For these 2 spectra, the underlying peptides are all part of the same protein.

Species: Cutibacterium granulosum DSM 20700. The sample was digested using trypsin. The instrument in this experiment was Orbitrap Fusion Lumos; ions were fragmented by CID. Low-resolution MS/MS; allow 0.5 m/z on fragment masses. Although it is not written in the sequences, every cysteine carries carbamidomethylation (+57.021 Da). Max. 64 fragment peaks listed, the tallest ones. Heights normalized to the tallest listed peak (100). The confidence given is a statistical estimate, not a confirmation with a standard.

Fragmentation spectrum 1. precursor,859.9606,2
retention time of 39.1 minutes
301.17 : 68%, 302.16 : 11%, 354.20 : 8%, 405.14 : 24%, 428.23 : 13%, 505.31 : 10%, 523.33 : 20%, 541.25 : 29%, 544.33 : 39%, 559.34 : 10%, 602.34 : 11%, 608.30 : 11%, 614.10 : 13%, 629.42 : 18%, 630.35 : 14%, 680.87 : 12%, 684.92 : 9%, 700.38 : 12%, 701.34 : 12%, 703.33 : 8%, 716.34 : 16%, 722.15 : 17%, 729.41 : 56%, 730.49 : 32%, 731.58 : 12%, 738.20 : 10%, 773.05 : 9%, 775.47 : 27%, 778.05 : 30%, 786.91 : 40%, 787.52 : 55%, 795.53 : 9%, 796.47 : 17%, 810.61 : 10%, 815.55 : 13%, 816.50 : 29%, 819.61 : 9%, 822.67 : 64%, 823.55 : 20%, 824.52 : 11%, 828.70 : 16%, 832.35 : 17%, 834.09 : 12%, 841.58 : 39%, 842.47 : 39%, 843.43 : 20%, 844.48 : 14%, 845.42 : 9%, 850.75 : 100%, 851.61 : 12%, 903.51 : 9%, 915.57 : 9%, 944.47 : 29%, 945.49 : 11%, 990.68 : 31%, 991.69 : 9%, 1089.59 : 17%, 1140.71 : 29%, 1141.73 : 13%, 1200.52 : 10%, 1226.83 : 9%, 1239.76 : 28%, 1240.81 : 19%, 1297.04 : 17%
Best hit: YISEHVSKPVVGYIAG [secure, 99%]
Fragment assignments:
850.75 → precursor-H2O²⁺
822.67 → b15²⁺
729.41 → b6
730.49 → b6 13C
990.68 → y10
1140.71 → b10
944.47 → b8
816.50 → b7
1239.76 → b11
775.47 → y8
1240.81 → b11 13C
1089.59 → y11
630.35 → b5
1141.73 → b10 13C
614.10 → y12²⁺
945.49 → b8 13C
602.34 → a5
991.69 → y10 13C
903.51 → y9
1226.83 → y12

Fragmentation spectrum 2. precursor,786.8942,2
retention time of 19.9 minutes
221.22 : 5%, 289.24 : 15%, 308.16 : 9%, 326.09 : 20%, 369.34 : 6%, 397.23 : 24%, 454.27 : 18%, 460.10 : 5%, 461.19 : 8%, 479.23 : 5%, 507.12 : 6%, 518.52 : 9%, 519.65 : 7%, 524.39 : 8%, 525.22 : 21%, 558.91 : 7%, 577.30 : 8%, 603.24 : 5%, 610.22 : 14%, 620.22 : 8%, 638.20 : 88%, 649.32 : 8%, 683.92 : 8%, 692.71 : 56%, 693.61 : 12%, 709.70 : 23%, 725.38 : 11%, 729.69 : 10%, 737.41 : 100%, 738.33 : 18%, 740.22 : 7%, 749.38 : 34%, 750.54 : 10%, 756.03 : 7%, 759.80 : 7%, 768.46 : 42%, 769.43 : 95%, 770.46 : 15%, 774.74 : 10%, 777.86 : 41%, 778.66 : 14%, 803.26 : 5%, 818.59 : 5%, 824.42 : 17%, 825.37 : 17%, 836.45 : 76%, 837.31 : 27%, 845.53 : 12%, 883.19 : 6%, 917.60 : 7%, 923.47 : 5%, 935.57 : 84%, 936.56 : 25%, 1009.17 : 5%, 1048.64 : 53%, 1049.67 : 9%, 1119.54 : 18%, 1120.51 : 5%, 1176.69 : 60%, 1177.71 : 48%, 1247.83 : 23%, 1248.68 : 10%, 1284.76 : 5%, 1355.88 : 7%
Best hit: MGHAGAIVSGSSGTAAAK [secure, 99%]
Fragment assignments:
737.41 → b8
638.20 → b7
935.57 → y11
836.45 → y10
1176.69 → y14
692.71 → y16²⁺
1048.64 → y12
1177.71 → y14 13C
777.86 → precursor-H2O²⁺
749.38 → y9
837.31 → y10 13C
936.56 → y11 13C
397.23 → b4
1247.83 → y15
525.22 → b6
326.09 → b3
738.33 → b8 13C
1119.54 → y13
454.27 → b5
824.42 → b9
289.24 → y3
1248.68 → y15 13C
750.54 → y9 13C
308.16 → b3-H2O
1049.67 → y12 13C
518.52 → y6
683.92 → y16-H2O²⁺
620.22 → b7-H2O
461.19 → y5
917.60 → y11-H2O
507.12 → b6-H2O
369.34 → a4
1284.76 → b15
1120.51 → y13 13C

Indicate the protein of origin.
Succinate--CoA ligase [ADP-forming] subunit alpha (sucD, U1EX27).

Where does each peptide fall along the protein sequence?
YISEHVSKPVVGYIAG (225-240), MGHAGAIVSGSSGTAAAK (249-266).

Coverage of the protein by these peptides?
Coverage = 34/297 residues = 11%.